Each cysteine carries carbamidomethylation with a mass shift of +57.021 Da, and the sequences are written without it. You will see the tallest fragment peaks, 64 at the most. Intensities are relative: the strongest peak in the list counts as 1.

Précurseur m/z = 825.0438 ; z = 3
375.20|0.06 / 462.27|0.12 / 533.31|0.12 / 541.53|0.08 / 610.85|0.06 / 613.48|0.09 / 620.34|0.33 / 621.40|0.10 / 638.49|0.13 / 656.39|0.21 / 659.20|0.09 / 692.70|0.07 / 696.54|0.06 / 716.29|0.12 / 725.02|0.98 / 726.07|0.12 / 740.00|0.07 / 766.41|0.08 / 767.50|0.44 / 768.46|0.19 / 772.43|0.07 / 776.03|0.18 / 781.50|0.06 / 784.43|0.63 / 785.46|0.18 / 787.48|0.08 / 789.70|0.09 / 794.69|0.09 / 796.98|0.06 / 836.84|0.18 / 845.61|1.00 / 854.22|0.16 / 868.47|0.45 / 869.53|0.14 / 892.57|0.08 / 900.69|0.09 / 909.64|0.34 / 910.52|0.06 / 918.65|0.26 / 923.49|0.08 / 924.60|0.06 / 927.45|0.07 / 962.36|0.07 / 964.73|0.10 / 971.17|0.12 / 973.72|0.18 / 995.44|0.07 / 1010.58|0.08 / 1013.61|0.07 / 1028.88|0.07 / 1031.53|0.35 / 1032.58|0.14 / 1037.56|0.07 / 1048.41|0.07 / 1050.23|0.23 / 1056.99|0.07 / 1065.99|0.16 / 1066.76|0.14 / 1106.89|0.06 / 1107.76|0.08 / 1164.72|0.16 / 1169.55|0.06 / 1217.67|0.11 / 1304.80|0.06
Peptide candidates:
* DQVGQQQPNSSSGEYTFSASDLK, 99%
Modified residues: none
Chemical formula: C103H157N29O42
Theoretical neutral mass: 2472.1041 Da
Precursor mass error: +2.2 ppm
Bond coverage: 18 of 22
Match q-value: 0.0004
Source protein: DUF1410 domain-containing protein (mhp447, Q600K8)
Position in protein: 2072-2094
Observed mass: 2472.110 Da
Residues whose order the peaks leave open: D1-V3, G13-E14, L22-K23
Annotated peaks:
- y3, 375.20
- y4, 462.27
- y5, 533.31
- y6, 620.34
- y6 13C, 621.40
- b6, 656.39
- y13²⁺, 696.54
- y14²⁺, 740.00
- b7-H2O, 766.41
- y7, 767.50
- y7 13C, 768.46
- b7, 784.43
- b7 13C, 785.46
- y15²⁺, 796.98
- y16²⁺, 845.61
- b16²⁺, 854.22
- y8, 868.47
- y8 13C, 869.53
- y17-H2O²⁺, 900.69
- y17²⁺, 909.64
- b17-H2O²⁺, 918.65
- b17²⁺, 927.45
- b18²⁺, 971.17
- y18²⁺, 973.72
- b9, 995.44
- y9-H2O, 1013.61
- y9, 1031.53
- y9 13C, 1032.58
- y19²⁺, 1037.56
- b20²⁺, 1050.23
- y20-H2O²⁺, 1056.99
- y20²⁺, 1065.99
- b21²⁺, 1107.76
- b11, 1169.55
- y11, 1217.67

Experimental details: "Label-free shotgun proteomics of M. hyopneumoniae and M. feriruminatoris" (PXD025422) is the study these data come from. Organisms in this study: Mesomycoplasma hyopneumoniae 232 and Mycoplasma feriruminatoris. For digestion, trypsin was used. Spectra were recorded on LTQ Orbitrap Velos using CID fragmentation. Fragments were measured at unit resolution, so match them within 0.5 m/z.